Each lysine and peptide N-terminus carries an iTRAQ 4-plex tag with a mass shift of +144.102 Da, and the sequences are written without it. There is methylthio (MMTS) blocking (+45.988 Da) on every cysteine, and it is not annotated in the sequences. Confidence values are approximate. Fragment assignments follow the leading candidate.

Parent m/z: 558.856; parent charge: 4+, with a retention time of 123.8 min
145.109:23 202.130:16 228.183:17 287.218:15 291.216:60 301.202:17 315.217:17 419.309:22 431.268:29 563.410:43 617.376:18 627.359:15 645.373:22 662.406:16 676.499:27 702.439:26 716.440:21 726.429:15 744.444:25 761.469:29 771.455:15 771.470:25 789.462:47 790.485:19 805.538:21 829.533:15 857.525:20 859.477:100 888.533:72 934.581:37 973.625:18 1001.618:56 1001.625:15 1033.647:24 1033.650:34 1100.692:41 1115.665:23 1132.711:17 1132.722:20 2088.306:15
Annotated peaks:
intact tag	145.11
b1	202.13
a2	287.22
y1	291.22
b2	315.22
y2	563.41
y3	676.50
b4	702.44
b5-H2O	771.46
b5	789.46
y4	805.54
b6	888.53
y5	934.58
a7	973.63
b7	1001.63
y6	1033.65
b8	1100.69
y7	1132.72
Proposed sequence: GIDKSVIVVVEELKK (99%)
Elemental formula: C91[13C]12H182N22[15N]4O27
Theoretical neutral mass: 2231.3952 Da
Explained intensity: 49%
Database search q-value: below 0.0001
Source protein: Chaperonin GroEL (groEL, B5EN19)
Protein positions: 119-133
Protein's organism: Acidithiobacillus ferrooxidans
Stretches of unproven order: D3-K4

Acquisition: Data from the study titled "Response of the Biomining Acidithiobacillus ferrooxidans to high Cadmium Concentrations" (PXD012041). Organism: Acidithiobacillus ferrooxidans ATCC 53993. Experimental condition: strain: ATCC 53993; material: cells; itraq mix: control (114), adapted to 100 mM CdSO4 (115), 60 min shock in 75 mM CdSO4 (116). The proteins were cleaved with trypsin. Acquisition was done on TripleTOF 5600.